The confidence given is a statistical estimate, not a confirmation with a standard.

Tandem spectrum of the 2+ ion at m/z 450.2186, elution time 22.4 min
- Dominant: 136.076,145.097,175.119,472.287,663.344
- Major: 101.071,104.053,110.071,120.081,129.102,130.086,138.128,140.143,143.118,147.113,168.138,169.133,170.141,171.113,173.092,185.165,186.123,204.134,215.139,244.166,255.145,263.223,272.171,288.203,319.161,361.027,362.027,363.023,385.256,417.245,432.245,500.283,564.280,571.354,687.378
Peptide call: ATYM(+15.99)ELR, 0.85
Formula: C38H62N10O13S | Theoretical neutral mass: 898.4219 Da | Precursor error: +0.9 ppm | Bonds covered: 5 of 6 | Precursor neutral mass: 898.423 Da | Peptide ends: one end was not made by the enzyme | Residues whose order the peaks leave open: A1-T2
Ions assigned:
* 136.076 = Imm-Y
* 145.097 = a2
* 175.119 = y1
* 663.344 = y5-CH4SO
* 500.283 = y4-CH4SO
* 173.092 = b2
* 288.203 = y2
* 104.053 = Imm-M
* 564.280 = y4
* 417.245 = y3

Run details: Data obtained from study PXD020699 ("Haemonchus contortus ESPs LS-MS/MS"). The sample was sourced from Haemonchus contortus. Recorded for this sample: material: excretory-secretory products. The enzyme used for digestion was trypsin. Instrument used: Q Exactive. Fragmentation used: HCD.